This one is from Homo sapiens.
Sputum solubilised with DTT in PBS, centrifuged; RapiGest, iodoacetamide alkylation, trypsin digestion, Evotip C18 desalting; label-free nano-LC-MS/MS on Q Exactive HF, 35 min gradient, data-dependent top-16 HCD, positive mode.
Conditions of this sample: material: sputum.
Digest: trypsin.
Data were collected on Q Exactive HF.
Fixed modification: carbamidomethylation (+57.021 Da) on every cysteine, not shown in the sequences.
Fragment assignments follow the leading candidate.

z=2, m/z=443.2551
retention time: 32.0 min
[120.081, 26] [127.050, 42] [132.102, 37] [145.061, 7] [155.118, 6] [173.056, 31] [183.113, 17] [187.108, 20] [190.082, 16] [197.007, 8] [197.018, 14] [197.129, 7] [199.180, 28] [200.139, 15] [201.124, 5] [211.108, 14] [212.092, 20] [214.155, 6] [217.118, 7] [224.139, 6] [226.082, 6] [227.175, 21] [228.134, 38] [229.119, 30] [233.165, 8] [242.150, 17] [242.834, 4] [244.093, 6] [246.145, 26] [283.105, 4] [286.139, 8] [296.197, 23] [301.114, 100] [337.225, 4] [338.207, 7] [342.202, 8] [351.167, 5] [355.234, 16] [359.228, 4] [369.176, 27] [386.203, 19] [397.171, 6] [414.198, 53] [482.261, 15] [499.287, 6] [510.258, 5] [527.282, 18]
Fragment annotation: 132.102: y1 +L, 246.145: y2 +N, 359.228: y3 +L, 173.056: b2 +GD, 301.114: b3 +Q, 414.198: b4 +L, 527.282: b5 +I, 228.134: y2-18, 229.119: y2-17, 342.202: y3-17, 283.105: b3-18, 397.171: b4-17, 510.258: b5-17, 145.061: a2, 386.203: a4, 499.287: a5, 199.180: internal-LI-28, 214.155: internal-QL-28, 227.175: internal-LI, 242.150: internal-QL, 244.093: internal-DQ, 355.234: internal-QLI
ID: GDQLILNL
Assignment confidence: 0.99
Other contenders: none
Modifications: none; Formula: C39H68N10O13; Share of listed intensity explained: 60%; Cleavages seen: 6 of 7; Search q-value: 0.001; Measured neutral mass: 884.496 Da; Order not shown by the fragments: G1-D2